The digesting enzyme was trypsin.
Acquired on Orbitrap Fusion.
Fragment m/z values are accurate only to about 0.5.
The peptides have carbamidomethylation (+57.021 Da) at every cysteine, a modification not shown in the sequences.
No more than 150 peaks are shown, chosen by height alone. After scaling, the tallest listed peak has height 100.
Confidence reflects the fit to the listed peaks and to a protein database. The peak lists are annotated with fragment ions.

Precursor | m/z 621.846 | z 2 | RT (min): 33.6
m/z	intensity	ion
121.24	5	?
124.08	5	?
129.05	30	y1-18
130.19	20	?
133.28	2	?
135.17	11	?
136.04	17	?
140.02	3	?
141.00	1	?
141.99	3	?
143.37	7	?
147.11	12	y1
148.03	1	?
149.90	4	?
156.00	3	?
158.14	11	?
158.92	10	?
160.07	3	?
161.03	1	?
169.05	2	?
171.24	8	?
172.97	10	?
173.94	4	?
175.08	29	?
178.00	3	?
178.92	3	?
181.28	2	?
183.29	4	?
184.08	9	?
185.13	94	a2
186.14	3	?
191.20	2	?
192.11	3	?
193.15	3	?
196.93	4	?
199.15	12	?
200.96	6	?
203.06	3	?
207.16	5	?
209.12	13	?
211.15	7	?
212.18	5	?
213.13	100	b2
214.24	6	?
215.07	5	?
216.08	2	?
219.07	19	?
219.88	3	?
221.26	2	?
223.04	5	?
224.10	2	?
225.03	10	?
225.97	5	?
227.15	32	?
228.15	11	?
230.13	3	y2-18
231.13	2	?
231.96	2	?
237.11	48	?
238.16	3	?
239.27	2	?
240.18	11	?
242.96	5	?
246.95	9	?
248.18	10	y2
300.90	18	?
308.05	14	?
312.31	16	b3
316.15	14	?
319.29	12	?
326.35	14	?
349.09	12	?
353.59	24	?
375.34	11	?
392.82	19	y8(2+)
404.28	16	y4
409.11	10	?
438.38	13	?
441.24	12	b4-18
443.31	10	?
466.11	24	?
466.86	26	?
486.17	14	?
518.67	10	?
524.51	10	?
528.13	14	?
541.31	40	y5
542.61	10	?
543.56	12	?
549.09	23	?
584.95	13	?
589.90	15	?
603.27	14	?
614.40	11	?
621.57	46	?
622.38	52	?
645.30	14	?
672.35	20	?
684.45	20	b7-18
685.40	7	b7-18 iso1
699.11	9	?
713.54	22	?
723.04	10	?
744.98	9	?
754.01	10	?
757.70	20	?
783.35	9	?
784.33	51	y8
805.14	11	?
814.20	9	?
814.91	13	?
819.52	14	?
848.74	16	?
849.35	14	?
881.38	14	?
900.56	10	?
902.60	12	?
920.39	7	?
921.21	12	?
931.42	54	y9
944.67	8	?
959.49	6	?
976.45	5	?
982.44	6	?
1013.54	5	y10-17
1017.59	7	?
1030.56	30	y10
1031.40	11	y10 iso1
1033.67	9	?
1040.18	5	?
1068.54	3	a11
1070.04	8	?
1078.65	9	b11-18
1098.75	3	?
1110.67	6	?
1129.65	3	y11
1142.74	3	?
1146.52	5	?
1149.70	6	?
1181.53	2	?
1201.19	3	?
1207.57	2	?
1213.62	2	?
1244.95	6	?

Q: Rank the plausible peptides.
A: IVVFAGDHGVTK
Estimated probability: 0.99

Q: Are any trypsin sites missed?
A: Zero.

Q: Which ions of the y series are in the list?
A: y1, y2, y4, y5, y8, y9, y10 and y11.

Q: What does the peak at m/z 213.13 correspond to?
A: The ion b2 gives the peak at m/z 213.13; it corresponds to the first 2 residues (IV), charge 1+.